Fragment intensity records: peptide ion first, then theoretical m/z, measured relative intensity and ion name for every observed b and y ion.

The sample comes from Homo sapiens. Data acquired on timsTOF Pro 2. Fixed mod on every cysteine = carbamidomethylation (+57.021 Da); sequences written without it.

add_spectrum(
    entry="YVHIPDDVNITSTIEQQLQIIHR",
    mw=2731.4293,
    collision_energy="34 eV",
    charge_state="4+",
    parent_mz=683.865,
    mz=np.array([400.198, 425.262, 513.282, 527.254, 538.346, 582.828, 666.405, 689.894, 733.410, 779.489, 783.934, 840.389, 897.497, 907.547, 939.457, 1164.648]),
    y=np.array([55, 51, 75, 76, 27, 7, 46, 36, 100, 29, 95, 41, 73, 41, 20, 25]),
    assignment=["b3", "y3", "b4", "b9^2+", "y4", "y9^2+", "y5", "y11^2+", "y12^2+", "y6", "y13^2+", "b7", "y15^2+", "y7", "b8", "y9"]
)

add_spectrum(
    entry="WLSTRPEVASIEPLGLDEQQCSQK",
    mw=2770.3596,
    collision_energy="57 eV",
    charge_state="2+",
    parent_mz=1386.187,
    mz=np.array([362.203, 522.234, 907.394, 969.515, 1040.552, 1402.663]),
    y=np.array([53, 88, 20, 57, 44, 100]),
    assignment=["y3", "y4", "y7", "b8", "b9", "y12"]
)

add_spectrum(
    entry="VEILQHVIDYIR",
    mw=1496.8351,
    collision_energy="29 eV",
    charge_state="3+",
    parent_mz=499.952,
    mz=np.array([451.266, 522.285, 578.827, 635.369, 679.377, 720.404, 778.446, 915.505, 1043.563]),
    y=np.array([76, 80, 9, 68, 86, 80, 49, 68, 100]),
    assignment=["y3", "y8^2+", "y9^2+", "y10^2+", "y5", "b6", "y6", "y7", "y8"]
)

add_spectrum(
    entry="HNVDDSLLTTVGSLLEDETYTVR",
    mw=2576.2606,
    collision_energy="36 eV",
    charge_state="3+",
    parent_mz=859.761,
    mz=np.array([498.243, 639.346, 726.870, 768.389, 781.348, 842.425, 883.416, 894.432, 905.447, 995.479, 1012.458, 1096.527, 1125.542, 1382.680]),
    y=np.array([85, 38, 79, 88, 17, 49, 61, 32, 52, 48, 50, 100, 34, 89]),
    assignment=["b9^2+", "y5", "b14^2+", "y6", "b7", "y15^2+", "y7", "b8", "b17^2+", "b9", "y8", "b10", "y9", "y12"]
)

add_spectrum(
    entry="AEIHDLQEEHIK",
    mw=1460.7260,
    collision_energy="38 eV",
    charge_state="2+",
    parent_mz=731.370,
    mz=np.array([260.197, 314.171, 397.256, 451.230, 526.298, 566.257, 655.341, 679.341, 783.400, 807.400, 896.484, 936.442, 1011.511, 1065.485, 1148.569, 1202.544, 1261.654]),
    y=np.array([84, 83, 70, 66, 50, 94, 80, 100, 70, 47, 60, 34, 73, 78, 28, 51, 41]),
    assignment=["y2", "b3", "y3", "b4", "y4", "b5", "y5", "b6", "y6", "b7", "y7", "b8", "y8", "b9", "y9", "b10", "y10"]
)